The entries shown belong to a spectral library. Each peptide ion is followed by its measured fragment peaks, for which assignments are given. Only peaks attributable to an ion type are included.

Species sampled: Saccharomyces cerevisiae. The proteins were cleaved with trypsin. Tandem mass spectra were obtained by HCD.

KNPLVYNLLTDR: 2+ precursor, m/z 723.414
- 136.08 | 40 Imm-Y
- 175.12 | 38 y1
- 226.12 | 21 b2-NH3
- 243.15 | 16 b2
- 391.20 | 19 y3
- 602.34 | 9 y10++
- 617.36 | 12 y5
- 731.42 | 22 y6
- 894.47 | 51 y7
- 993.55 | 42 y8
- 1203.68 | 100 y10
- 1317.75 | 19 y11
How sure: 0.99

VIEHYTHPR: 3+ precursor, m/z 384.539
- 110.07 | 76 Imm-H
- 175.12 | 13 y1
- 185.17 | 60 a2
- 272.17 | 50 y2
- 405.71 | 63 y6++
- 409.23 | 16 y3
- 461.22 | 30 y7-H2O++
- 470.23 | 15 y7++
- 510.28 | 64 y4
- 526.77 | 21 y8++
- 673.34 | 100 y5
How sure: 0.99

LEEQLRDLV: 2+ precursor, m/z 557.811
- 101.07 | 12 Imm-Q
- 102.06 | 15 Imm-E
- 112.09 | 4 Imm-R-NH3
- 118.09 | 10 y1
- 213.16 | 3 y2-H2O
- 215.14 | 80 a2
- 243.14 | 34 b2
- 442.73 | 4 b7++
- 485.27 | 11 y4-NH3
- 502.30 | 20 y4
- 615.39 | 19 y5
- 725.43 | 5 y6-H2O
- 743.45 | 30 y6
- 854.48 | 6 y7-H2O
- 855.47 | 6 y7-NH3
- 872.49 | 100 y7
- 884.46 | 18 b7
- 983.53 | 11 y8-H2O
- 1001.53 | 41 y8
How sure: 0.99

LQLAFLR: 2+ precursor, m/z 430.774
- 101.07 | 3 Imm-Q
- 120.08 | 56 Imm-F
- 158.09 | 2 y1-NH3
- 175.12 | 18 y1
- 214.16 | 8 a2
- 225.12 | 15 b2-NH3
- 242.15 | 30 b2
- 271.18 | 9 y2-NH3
- 288.20 | 8 y2
- 332.20 | 6 internal LAF
- 418.25 | 5 y3-NH3
- 435.27 | 11 y3
- 506.31 | 33 y4
- 619.40 | 100 y5
- 730.43 | 22 y6-NH3
- 747.46 | 22 y6
How sure: 0.99

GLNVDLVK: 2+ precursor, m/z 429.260
- 129.10 | 14 y1-H2O
- 130.09 | 12 y1-NH3
- 143.12 | 100 a2
- 147.11 | 17 y1
- 171.11 | 15 b2
- 246.18 | 8 y2
- 359.27 | 7 y3
- 474.29 | 14 y4
- 573.37 | 11 y5
- 670.38 | 9 y6-NH3
- 687.41 | 33 y6
How sure: 0.99